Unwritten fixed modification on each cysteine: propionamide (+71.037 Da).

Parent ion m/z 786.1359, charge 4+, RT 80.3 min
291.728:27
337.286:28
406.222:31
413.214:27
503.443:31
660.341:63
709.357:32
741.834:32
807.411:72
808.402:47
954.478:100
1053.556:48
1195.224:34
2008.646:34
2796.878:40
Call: AAAQAPAAGPGQMSFTFASPTQVFFNSANVR (confidence 60%)
Precursor neutral mass: 3140.514 Da
Fragment ions:
291.728:27 = unknown
337.286:28 = unknown
406.222:31 = unknown
413.214:27 = b5
503.443:31 = unknown
660.341:63 = y6
709.357:32 = b9
741.834:32 = unknown
807.411:72 = y7
808.402:47 = unknown
954.478:100 = y8
1053.556:48 = y9
1195.224:34 = unknown
2008.646:34 = unknown
2796.878:40 = unknown

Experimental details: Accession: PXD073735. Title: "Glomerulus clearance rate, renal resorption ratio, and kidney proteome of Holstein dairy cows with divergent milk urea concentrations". This sample is of Bos taurus origin. Sample conditions: strain: German Holstein; material: kidney cortex and medulla; medium: total mixed ration, 15% crude protein. Proteolysis: trypsin. The experiment used Q Exactive HF as its mass spectrometer.